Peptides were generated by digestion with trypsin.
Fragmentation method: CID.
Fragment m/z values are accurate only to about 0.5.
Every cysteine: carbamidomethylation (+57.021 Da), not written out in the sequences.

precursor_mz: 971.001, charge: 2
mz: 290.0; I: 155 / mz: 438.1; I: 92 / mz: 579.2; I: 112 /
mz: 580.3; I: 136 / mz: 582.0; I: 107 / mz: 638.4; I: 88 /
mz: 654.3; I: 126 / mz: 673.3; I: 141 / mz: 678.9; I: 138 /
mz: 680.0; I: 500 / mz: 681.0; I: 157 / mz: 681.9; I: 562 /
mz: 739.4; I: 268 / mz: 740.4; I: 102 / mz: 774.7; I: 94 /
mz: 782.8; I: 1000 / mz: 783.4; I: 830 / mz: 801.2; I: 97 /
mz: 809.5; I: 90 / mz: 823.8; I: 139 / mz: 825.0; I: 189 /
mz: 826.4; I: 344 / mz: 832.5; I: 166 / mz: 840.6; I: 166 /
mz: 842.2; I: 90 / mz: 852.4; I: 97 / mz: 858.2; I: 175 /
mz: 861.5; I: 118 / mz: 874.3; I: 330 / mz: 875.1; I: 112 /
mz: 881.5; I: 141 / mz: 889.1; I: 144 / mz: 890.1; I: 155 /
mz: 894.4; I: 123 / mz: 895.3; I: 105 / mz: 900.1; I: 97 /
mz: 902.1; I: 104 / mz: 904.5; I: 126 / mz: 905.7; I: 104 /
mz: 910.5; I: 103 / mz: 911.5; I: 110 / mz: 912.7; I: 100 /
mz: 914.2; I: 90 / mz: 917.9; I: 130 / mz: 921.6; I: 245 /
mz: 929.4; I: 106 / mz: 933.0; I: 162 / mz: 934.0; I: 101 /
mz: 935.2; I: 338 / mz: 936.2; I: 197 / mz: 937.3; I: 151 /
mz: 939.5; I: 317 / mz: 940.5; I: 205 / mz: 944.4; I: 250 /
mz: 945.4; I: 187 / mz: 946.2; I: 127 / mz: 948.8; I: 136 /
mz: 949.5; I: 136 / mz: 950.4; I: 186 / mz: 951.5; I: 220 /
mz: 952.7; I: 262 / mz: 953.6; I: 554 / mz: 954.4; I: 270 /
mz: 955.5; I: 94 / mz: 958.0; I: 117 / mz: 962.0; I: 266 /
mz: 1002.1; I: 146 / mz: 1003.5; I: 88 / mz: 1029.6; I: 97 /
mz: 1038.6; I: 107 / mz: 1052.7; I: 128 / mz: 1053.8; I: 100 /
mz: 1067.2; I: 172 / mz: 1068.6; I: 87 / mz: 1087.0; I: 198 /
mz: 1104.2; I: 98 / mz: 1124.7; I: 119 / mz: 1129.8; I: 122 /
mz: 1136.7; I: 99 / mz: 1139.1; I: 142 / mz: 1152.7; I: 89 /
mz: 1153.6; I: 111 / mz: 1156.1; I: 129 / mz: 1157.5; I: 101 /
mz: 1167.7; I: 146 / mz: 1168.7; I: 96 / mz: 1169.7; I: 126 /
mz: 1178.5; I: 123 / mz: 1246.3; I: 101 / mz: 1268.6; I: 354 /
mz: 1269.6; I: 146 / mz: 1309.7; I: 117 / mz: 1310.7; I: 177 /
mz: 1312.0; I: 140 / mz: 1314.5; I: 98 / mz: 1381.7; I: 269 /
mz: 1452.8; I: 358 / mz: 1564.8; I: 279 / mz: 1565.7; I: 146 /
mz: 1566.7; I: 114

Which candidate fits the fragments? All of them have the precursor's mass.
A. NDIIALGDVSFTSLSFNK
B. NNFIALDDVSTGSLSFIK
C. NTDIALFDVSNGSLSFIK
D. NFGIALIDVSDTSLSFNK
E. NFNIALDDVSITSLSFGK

E
For the b and y ions, the match counts are 4 for A, 12 for B, 3 for C, 4 for D and 16 for E.

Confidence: 0.99
Ions assigned: y4+ 438.1 | y6+ 638.4 | b6+ 673.3 | y7+ 739.4 | y7+ isotope 740.4 | y15++ 783.4 | y16++ 840.6 | y8+ 852.4 | y9+ 939.5 | y9+ isotope 940.5 | precursor-H2O++ 962.0 | y10+ 1038.6 | y11+ 1153.6 | y12+ 1268.6 | y12+ isotope 1269.6 | y13+ 1381.7 | y14+ 1452.8